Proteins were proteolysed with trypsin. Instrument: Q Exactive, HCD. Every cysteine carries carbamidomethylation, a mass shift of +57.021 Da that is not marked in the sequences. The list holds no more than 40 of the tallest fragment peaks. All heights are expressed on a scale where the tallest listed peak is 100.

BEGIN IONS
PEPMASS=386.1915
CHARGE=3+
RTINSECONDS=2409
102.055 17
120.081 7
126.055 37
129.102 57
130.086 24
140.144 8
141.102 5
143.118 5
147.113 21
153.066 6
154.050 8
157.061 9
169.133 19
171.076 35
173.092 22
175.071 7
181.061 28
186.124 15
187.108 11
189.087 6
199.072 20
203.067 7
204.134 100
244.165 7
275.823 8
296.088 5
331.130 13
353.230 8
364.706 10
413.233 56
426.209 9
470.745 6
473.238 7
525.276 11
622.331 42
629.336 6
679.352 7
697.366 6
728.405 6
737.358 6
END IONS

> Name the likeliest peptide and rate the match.
ESDPVRGPDGK (0.99)

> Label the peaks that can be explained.
| m/z | ion |
|---|---|
| 102.06 | a1 |
| 129.10 | y1-H2O |
| 130.09 | y1-NH3 |
| 147.11 | y1 |
| 175.07 | internal-SD-CO |
| 186.12 | y2-H2O |
| 187.11 | y2-NH3 |
| 189.09 | a2 |
| 199.07 | b2-H2O |
| 203.07 | internal-SD |
| 204.13 | y2 |
| 275.82 | y8+++ |
| 353.23 | internal-PVR |
| 364.71 | y7++ |
| 413.23 | y8++ |
| 426.21 | internal-RGPD |
| 470.75 | y9++ |
| 473.24 | y5 |
| 622.33 | internal-PVRGPD |
| 629.34 | y6 |
| 728.41 | y7 |